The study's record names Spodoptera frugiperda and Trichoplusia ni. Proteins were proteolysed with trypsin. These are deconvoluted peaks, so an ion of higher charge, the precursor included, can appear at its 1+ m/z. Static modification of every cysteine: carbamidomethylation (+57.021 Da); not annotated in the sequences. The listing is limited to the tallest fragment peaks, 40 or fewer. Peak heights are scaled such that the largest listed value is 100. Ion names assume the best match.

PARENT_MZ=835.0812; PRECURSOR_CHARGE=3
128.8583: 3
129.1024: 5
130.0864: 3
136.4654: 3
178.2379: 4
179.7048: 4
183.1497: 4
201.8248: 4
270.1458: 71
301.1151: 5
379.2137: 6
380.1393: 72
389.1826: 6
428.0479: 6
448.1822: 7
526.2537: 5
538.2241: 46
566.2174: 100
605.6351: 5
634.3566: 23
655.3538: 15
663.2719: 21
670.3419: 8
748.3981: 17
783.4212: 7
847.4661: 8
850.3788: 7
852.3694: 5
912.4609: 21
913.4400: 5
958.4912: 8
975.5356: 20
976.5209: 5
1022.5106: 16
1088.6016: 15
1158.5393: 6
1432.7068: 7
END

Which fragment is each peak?
634.3566 y5
748.3981 y6
847.4661 y7
975.5356 y8
1088.6016 y9
379.2137 b3
655.3538 b5
783.4212 b6
912.4609 b7
1158.5393 b9
129.1024 y1-H2O
130.0864 y1-NH3
958.4912 y8-NH3
389.1826 PQY internal

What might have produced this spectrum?
LHQYIQEMDEQIQVNPQYVK
Confidence: high

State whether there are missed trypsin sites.
No missed cleavages.

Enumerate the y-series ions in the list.
y5, y6, y7, y8 and y9.